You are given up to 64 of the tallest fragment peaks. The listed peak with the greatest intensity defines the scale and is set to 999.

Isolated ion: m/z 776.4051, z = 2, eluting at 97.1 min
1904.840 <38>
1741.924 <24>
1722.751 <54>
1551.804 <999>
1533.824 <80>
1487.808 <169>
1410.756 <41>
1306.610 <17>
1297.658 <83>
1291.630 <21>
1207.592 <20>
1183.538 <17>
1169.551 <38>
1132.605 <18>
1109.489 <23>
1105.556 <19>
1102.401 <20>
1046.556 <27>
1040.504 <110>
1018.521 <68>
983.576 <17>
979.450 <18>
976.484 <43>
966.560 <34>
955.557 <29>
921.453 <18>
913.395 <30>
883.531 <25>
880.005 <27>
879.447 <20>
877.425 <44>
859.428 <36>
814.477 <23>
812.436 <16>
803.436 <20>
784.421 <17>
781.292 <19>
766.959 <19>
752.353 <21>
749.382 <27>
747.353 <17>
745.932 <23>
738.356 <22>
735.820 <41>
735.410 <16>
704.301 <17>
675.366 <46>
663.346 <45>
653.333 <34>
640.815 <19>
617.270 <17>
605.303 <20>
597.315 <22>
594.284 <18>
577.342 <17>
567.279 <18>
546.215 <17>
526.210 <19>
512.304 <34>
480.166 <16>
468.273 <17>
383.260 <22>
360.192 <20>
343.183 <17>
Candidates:
#1 (fo)-LLKEYQELM(ox)NVK (75%)
#2 LLK(fo)EYQELM(ox)NVK (10%)
Same sequence; the site is what is uncertain.
Peak labels under the best match: 383.260 b3 | 512.304 b4 | 640.815 y10-NH3^2 | 675.366 b5 | 749.382 y6 | 803.436 b6 | 859.428 y7-H2O | 1040.504 y8 | 1169.551 y9 | 1297.658 y10 | 1306.610 b10 | 1410.756 y11 | 1551.804 precursor

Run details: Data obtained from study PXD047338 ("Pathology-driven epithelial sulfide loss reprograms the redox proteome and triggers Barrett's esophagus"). Sample species: Homo sapiens. Sample details: material: esophageal biopsy. Proteins were cut into peptides with trypsin. Acquired on timsTOF Pro 2.